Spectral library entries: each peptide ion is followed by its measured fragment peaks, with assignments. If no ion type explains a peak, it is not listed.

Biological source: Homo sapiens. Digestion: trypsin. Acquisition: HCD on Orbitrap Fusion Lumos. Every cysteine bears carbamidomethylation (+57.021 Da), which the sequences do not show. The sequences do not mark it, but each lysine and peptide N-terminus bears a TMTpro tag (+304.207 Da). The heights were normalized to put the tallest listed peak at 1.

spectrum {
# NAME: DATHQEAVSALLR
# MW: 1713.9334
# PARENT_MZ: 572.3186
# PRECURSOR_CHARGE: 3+
mass/charge	Intensity	ion
110.072	0.903	imm. H
175.119	0.350	y1
266.125	0.091	int. HQ
271.177	0.106	y2-NH3
305.215	0.097	whole tag
356.192	0.121	b4-H2O++
365.197	0.358	b4++
420.242	0.276	b1
429.226	0.463	b5++
463.284	0.078	a2
472.324	0.109	y4
484.780	0.099	y9-H2O++
491.279	0.249	b2
493.748	0.430	b6++
529.266	0.260	b7++
559.357	0.521	y5
562.315	0.125	y10++
564.332	0.133	a3
566.645	0.178	parent-NH3+++
566.978	0.314	parent-NH3+++ isotope
574.316	0.263	b3-H2O
592.327	1.000	b3
613.311	0.102	b9-H2O++
658.425	0.382	y6
701.391	0.123	a4
729.386	0.348	b4
729.462	0.688	y7
840.494	0.082	y8-H2O
858.504	0.922	y8
968.551	0.080	y9-H2O
969.539	0.256	y9-NH3
986.563	0.652	y9
1123.620	0.113	y10
}
ID confidence: 99%

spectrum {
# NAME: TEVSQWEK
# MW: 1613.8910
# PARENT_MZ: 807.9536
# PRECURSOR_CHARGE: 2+
mass/charge	Intensity	ion
305.214	0.388	whole tag
406.262	0.307	b1
451.320	1.000	y1
507.310	0.100	a2
535.306	0.625	b2
580.363	0.388	y2
606.378	0.159	a3
634.374	0.661	b3
721.406	0.322	b4
766.442	0.600	y3
831.454	0.120	b5-H2O
849.464	0.497	b5
894.497	0.102	y4
981.533	0.370	y5
1007.545	0.108	a6
1035.540	0.129	b6
1080.603	0.098	y6
1164.585	0.206	b7
}
ID confidence: 99%

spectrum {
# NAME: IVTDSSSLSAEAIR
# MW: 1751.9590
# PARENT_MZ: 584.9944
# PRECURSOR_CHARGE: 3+
mass/charge	Intensity	ion
157.061	0.052	int. SS-H2O
173.128	0.106	int. VT-CO
175.071	0.035	int. SS
175.119	0.141	y1
199.071	0.032	int. TD-H2O
201.123	0.037	int. VT
217.082	0.094	int. TD
271.176	0.045	y2-NH3
286.103	0.054	int. TDS-H2O
288.202	0.039	y2
304.114	0.035	int. TDS
305.214	0.053	whole tag
359.156	0.074	int. SAEA
359.240	0.152	y3
390.304	0.059	a1
418.299	0.390	b1
488.283	0.175	y4
517.367	0.454	b2
559.320	0.303	y5
600.405	0.068	b3-H2O
618.415	0.226	b3
646.351	1.000	y6
733.442	0.431	b4
759.435	0.301	y7
802.464	0.087	b5-H2O
820.474	0.107	b5
828.456	0.035	y8-H2O
846.468	0.295	y8
889.495	0.119	b6-H2O
907.507	0.072	b6
933.499	0.119	y9
976.527	0.273	b7-H2O
994.537	0.133	b7
1020.531	0.066	y10
}
ID confidence: 99%

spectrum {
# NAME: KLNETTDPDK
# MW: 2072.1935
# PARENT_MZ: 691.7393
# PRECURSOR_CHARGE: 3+
mass/charge	Intensity	ion
305.214	0.084	whole tag
369.262	0.069	b1++
451.320	0.368	y1
482.825	0.080	b3++
547.347	0.128	b4++
597.871	0.132	b5++
663.400	1.000	y3
686.068	0.071	parent-NH3+++
705.908	0.551	b7++
778.427	0.120	y4
811.950	0.076	b9++
879.474	0.101	y5
1410.810	0.192	b7
1411.812	0.192	b7 isotope
}
ID confidence: 99%

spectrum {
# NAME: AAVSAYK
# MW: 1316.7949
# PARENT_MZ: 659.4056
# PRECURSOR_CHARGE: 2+
mass/charge	Intensity	ion
305.215	0.260	whole tag
348.257	0.246	a1
376.252	0.835	b1
419.294	0.071	a2
447.289	0.894	b2
451.321	0.660	y1
518.363	0.210	a3
546.358	0.998	b3
605.396	0.030	a4
614.384	0.656	y2
633.390	0.534	b4
650.400	0.063	parent-H2O++
676.432	0.086	a5
685.421	0.431	y3
704.427	0.624	b5
754.441	0.031	y4-H2O
772.453	1.000	y4
839.495	0.130	a6
867.490	0.528	b6
871.521	0.414	y5
942.558	0.611	y6
}
ID confidence: 99%